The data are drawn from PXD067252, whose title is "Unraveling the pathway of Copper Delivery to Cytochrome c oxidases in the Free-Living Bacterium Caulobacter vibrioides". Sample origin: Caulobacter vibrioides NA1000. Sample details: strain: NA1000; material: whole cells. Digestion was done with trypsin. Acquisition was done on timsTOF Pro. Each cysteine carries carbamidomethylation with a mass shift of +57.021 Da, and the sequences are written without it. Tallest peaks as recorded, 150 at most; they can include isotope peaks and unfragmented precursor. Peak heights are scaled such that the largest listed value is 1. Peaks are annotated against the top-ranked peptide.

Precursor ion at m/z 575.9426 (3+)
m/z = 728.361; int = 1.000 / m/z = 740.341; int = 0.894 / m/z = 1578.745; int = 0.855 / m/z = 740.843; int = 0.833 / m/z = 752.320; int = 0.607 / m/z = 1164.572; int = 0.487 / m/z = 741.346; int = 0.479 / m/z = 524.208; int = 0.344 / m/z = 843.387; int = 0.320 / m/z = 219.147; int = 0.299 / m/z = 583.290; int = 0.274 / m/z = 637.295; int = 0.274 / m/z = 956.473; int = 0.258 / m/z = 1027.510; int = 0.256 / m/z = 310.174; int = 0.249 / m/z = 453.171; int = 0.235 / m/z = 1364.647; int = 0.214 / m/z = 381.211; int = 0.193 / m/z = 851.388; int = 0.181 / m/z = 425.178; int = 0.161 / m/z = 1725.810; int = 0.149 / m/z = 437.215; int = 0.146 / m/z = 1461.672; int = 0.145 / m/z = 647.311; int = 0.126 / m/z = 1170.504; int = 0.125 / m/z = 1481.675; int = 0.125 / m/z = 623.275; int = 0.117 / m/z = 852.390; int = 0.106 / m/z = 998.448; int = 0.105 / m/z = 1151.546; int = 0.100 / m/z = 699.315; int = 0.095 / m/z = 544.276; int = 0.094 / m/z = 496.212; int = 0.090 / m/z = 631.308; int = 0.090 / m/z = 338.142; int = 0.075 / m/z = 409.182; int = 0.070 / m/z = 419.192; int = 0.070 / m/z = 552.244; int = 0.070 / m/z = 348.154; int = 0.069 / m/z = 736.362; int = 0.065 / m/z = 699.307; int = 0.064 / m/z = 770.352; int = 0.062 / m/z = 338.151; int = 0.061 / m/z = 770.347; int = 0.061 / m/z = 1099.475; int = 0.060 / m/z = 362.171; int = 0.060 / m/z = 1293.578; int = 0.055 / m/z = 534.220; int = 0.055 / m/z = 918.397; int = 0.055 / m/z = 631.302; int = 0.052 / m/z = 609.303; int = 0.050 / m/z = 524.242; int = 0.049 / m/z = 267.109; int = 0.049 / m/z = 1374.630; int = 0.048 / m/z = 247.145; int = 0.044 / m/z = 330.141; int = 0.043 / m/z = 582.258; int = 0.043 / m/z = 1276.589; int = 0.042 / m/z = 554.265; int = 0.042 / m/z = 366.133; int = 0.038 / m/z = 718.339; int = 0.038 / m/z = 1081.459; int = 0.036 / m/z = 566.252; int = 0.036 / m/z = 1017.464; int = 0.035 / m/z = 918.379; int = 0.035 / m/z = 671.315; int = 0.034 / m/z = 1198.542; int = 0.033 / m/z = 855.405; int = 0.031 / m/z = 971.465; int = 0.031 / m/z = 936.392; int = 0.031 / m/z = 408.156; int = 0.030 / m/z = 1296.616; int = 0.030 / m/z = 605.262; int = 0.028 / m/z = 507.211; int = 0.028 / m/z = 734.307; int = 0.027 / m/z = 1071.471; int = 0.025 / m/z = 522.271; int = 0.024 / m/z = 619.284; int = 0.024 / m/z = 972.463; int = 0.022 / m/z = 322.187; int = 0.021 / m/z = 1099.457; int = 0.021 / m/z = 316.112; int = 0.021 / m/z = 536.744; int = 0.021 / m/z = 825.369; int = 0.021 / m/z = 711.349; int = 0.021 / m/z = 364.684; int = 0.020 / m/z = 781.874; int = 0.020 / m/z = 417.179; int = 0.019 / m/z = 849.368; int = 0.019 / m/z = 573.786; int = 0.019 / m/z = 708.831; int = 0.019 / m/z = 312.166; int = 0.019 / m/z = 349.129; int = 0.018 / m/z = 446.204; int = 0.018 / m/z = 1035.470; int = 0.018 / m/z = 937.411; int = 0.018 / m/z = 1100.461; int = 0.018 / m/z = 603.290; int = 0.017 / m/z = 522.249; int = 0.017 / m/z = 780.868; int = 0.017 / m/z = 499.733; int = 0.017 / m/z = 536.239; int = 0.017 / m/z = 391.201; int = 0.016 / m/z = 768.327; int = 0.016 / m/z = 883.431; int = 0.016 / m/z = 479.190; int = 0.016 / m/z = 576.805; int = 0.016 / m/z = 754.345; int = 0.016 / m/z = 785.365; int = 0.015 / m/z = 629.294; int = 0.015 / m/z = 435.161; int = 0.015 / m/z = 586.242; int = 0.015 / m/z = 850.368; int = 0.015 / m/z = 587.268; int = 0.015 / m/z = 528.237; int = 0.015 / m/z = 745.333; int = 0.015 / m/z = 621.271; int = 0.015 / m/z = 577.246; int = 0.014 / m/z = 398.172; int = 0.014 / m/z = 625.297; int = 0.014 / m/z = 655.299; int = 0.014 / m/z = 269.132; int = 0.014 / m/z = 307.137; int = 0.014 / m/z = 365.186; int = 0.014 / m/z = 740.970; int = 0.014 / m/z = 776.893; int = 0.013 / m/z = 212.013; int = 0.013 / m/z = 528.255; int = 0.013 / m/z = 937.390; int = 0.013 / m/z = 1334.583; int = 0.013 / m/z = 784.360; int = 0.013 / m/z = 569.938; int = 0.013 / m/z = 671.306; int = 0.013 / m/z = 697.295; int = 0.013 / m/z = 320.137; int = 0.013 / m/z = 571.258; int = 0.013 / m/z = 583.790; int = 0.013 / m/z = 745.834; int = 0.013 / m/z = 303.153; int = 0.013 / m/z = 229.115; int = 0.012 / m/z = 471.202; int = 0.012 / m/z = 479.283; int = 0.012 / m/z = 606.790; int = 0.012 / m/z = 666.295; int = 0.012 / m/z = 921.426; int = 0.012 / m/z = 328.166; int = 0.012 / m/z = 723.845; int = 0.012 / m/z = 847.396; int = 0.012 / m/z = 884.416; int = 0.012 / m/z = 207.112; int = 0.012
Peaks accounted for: a2 = 219.147; b2 = 247.145; internal EH = 267.109; y2 = 310.174; internal DAE = 316.112; internal HAL = 322.187; internal PSY = 348.154; b3 = 362.171; y6++ = 364.684; y6++ M+1 = 365.186; y3 = 381.211; internal YAY = 398.172; internal AEHA = 409.182; internal PSYA = 419.192; internal HALD = 437.215; internal DAEH = 453.171; b9++ = 499.733; y4 = 544.276; p-H2O+++ = 569.938; y10-H2O++ = 573.786; internal PSYAY = 582.258; y5 = 631.308; y11++ = 647.311; a6 = 671.315; b6 = 699.307; b13++ = 708.831; y6 = 728.361; y13++ = 740.341; y13++ M+1 = 740.843; y13++ M+2 = 741.346; b7 = 770.347; y14-H2O++ = 780.868; y7-H2O = 825.369; y7 = 843.387; b8 = 883.431; y8 = 956.473; b9 = 998.448; y9 = 1027.510; y10 = 1164.572; y11-NH3 = 1276.589; y12 = 1364.647; y13-H2O = 1461.672; y14 = 1578.745; p = 1725.810
Candidates, best first:
- FVDAEHALDPSYAYK [firm]
Molecular formula: C80H112N18O25
Share of listed intensity explained: 63%
Bonds covered: 13 of 14
Source protein: Protein RecA (recA, B8H3I7)
Position in protein: 103-117
Cleavage: one end was not made by the enzyme